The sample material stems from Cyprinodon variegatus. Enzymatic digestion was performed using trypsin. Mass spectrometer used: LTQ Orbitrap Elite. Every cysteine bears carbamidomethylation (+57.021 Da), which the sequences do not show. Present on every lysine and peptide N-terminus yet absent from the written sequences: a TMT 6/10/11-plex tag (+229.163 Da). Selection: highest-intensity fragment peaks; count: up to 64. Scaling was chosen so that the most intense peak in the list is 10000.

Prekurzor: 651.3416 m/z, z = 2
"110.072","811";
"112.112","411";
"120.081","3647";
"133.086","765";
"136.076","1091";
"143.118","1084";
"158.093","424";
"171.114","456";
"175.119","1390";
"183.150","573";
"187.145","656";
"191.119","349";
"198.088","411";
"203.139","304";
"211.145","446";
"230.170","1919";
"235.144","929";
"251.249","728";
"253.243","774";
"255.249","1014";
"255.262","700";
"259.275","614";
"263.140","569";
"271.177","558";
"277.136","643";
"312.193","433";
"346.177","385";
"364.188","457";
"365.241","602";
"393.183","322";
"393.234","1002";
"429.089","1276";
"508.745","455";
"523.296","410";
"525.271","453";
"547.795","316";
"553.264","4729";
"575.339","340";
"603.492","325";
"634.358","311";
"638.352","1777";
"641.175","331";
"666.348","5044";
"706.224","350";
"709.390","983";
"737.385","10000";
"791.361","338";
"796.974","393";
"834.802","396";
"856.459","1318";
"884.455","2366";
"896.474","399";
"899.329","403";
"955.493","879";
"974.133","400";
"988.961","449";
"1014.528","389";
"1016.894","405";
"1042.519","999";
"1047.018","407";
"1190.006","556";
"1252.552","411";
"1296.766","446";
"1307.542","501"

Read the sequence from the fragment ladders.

From precursor m/z 651.3416 and charge 2+, the neutral mass comes to 1300.669 Da.

b ladder from the N-terminus, baseline proton = 1.007:
b1 393.234: +392.227 = Y with the terminal +229.16
b2 553.264: +160.030 = C(+57.02)
b3 666.348: +113.084 = L/I
b4 737.385: +71.037 = A
b5 884.455: +147.070 = F
b6 955.493: +71.038 = A
b7 1042.519: +87.026 = S
Delta (MH+ - H2O - last b): 241.15 = possibly L/I + Q

That gives YCLAFAS{241.15}; these steps do not settle the rest. L stands for leucine or isoleucine, which have the same mass.

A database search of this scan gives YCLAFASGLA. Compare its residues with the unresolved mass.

GLA accounts for the 241.15 gap (calc. 241.143).
Its calculated mass is 1300.669 Da, and the precursor gives 1300.669.

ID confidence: 99%
Peak annotations: Imm-F = 120.081; Imm-Y = 136.076; internal-GL-28 = 143.118; internal-GL = 171.114; y2 = 203.139; whole tag = 230.170; a1 = 365.241; b1 = 393.234; a2 = 525.271; b2 = 553.264; a3 = 638.352; b3 = 666.348; a4 = 709.390; b4 = 737.385; a5 = 856.459; b5 = 884.455; b6 = 955.493; a7 = 1014.528; b7 = 1042.519